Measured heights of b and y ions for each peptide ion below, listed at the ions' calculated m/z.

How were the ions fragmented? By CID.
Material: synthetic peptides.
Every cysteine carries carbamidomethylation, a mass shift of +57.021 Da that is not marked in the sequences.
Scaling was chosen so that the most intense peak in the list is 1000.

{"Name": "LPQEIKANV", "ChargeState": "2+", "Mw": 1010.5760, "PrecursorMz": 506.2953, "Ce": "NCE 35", "mz": [898.499,894.504,801.446,780.461,709.424,673.388,581.329,544.345,468.245,449.753,447.756,431.261,401.227,390.734,355.216,339.203,303.166,232.129,211.144], "int": [10,50,120,20,20,90,70,70,90,1000,990,90,60,220,30,80,20,10,40], "label": ["y8+","b8+","y7+","b7+","b6+","y6+","b5+","y5+","b4+","y8++","b8++","y4+","y7++","b7++","b6++","b3+","y3+","y2+","b2+"]}

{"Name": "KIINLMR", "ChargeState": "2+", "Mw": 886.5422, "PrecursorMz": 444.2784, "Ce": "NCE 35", "mz": [759.455,713.438,646.370,582.397,533.286,419.243,380.231,357.223,355.270,306.159,242.186,175.119], "int": [690,40,1000,30,210,90,10,10,40,40,60,70], "label": ["y6+","b6+","y5+","b5+","y4+","y3+","y6++","b6++","b3+","y2+","b2+","y1+"]}

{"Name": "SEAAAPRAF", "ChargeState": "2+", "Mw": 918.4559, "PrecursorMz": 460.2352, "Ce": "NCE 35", "mz": [754.384,703.389,683.347,632.352,561.314,490.277,430.193,393.224,377.696,359.156,352.198,342.177,288.119,217.082,166.086], "int": [20,740,10,360,520,1000,570,10,30,310,100,10,300,410,20], "label": ["b8+","y7+","b7+","y6+","y5+","y4+","b5+","y3+","b8++","b4+","y7++","b7++","b3+","b2+","y1+"]}

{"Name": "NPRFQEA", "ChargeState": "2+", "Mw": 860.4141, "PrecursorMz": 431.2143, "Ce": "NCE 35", "mz": [772.374,747.378,650.326,643.331,515.273,494.225,386.690,374.193,368.204,347.156,322.169,219.098,212.103], "int": [40,10,40,310,70,50,1000,190,70,40,40,90,20], "label": ["b6+","y6+","y5+","b5+","b4+","y4+","b6++","y6++","b3+","y3+","b5++","y2+","b2+"]}

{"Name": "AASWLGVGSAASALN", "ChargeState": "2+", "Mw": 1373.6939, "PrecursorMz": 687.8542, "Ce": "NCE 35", "mz": [1242.648,1145.595,1129.564,1058.526,971.495,959.516,900.457,846.432,829.420,789.410,742.388,633.320,586.298,546.288,529.277,475.251,416.193,404.214,317.182,246.145,230.114], "int": [667,121,409,106,318,348,167,1000,182,167,91,136,348,212,561,167,121,242,45,121,30], "label": ["b14+","y12+","b13+","b12+","b11+","y11+","b10+","y10+","b9+","y9+","b8+","y7+","b6+","y6+","b5+","y5+","b4+","y4+","y3+","y2+","b3+"]}

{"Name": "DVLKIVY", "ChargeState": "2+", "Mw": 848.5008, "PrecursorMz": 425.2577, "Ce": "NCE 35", "mz": [668.434,635.413,569.366,522.329,456.282,394.234,334.721,328.187,281.150,215.103,182.081], "int": [640,1000,40,110,30,20,20,60,30,360,350], "label": ["b6+","y5+","b5+","y4+","b4+","y3+","b6++","b3+","y2+","b2+","y1+"]}

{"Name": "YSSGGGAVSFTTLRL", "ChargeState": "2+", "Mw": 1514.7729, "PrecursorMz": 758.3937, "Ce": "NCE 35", "mz": [1352.717,1265.685,1228.584,1178.653,1121.631,1115.500,1064.610,1014.453,1007.588,936.551,913.405,837.483,766.337,750.451,692.846,679.305,676.862,633.346,603.382,580.236,509.199,502.335,452.178,401.287,288.203,251.103], "int": [10,70,40,120,100,10,130,40,120,460,40,1000,10,170,260,190,50,140,220,60,20,150,20,60,80,10], "label": ["y14+","y13+","b13+","y12+","y11+","b12+","y10+","b11+","y9+","y8+","b10+","y7+","b9+","y6+","b14++","b8+","y14++","y13++","y5+","b7+","b6+","y4+","b5+","y3+","y2+","b2+"]}

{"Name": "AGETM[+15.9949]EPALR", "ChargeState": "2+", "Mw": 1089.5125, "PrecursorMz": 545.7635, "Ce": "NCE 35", "mz": [962.461,916.408,833.419,803.324,732.287,635.234,585.336,510.245,506.192,481.734,456.293,417.213,366.689,359.240,288.203,258.108,175.119], "int": [20,240,390,60,470,320,550,160,190,100,1000,400,30,170,100,70,130], "label": ["y8+","b9+","y7+","b8+","b7+","b6+","y5+","y9++","b5+","y8++","y4+","y7++","y6++","y3+","y2+","b3+","y1+"]}

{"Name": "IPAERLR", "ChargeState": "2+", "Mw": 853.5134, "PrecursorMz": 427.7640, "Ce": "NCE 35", "mz": [741.437,680.409,644.384,573.347,567.325,444.304,411.224,371.222,322.696,288.203,211.144,175.119], "int": [50,60,70,30,50,60,60,1000,50,30,30,70], "label": ["y6+","b6+","y5+","y4+","b5+","y3+","b4+","y6++","y5++","y2+","b2+","y1+"]}

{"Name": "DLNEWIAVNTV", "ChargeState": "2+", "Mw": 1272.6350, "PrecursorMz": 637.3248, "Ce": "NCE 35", "mz": [1156.563,1055.516,1045.531,941.473,931.488,842.404,802.446,771.367,658.283,616.366,503.282,472.204,432.245,333.177,229.118], "int": [94,31,62,1000,31,156,94,906,156,219,687,94,62,344,62], "label": ["b10+","b9+","y9+","b8+","y8+","b7+","y7+","b6+","b5+","y6+","y5+","b4+","y4+","y3+","b2+"]}

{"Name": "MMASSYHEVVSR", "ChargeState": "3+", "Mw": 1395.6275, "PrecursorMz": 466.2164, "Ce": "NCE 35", "mz": [633.301,589.330,567.781,532.262,488.746,460.288,445.230,334.125,263.088], "int": [270,10,1000,100,20,20,20,20,70], "label": ["y11++","y5+","y10++","y9++","y8++","y4+","y7++","b3+","b2+"]}

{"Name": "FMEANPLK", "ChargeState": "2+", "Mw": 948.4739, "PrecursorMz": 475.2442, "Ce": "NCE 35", "mz": [803.376,802.413,671.372,593.239,542.330,408.159,401.710,357.250,279.116], "int": [40,70,1000,20,160,80,20,50,240], "label": ["b7+","y7+","y6+","b5+","y5+","b3+","y7++","y3+","b2+"]}

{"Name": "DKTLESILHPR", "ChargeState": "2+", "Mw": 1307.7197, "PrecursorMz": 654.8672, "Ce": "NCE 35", "mz": [1134.615,1065.605,1037.563,964.557,900.504,851.473,787.420,722.431,674.336,635.399,597.354,587.304,567.811,533.306,522.315,519.285,482.782,458.261,450.755,426.240,409.231,394.213,361.719,345.177,337.671,272.172,244.129], "int": [60,550,780,520,360,680,170,820,50,190,1000,220,40,240,510,20,70,130,20,100,710,160,10,80,30,550,140], "label": ["b10+","y9+","b9+","y8+","b8+","y7+","b7+","y6+","b6+","y5+","y10++","b5+","b10++","y9++","y4+","b9++","y8++","b4+","b8++","y7++","y3+","b7++","y6++","b3+","b6++","y2+","b2+"]}

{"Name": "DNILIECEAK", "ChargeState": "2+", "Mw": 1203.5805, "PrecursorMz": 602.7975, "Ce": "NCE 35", "mz": [1058.482,987.445,975.518,862.434,858.403,749.350,698.372,636.266,569.329,545.284,507.223,488.263,456.245,431.721,375.179,347.193,343.161,318.637,230.077,218.150], "int": [170,60,140,970,30,1000,110,870,420,80,210,150,710,20,30,30,850,30,320,210], "label": ["b9+","b8+","y8+","y7+","b7+","y6+","b6+","y5+","b5+","y9++","y4+","y8++","b4+","y7++","y6++","y3+","b3+","y5++","b2+","y2+"]}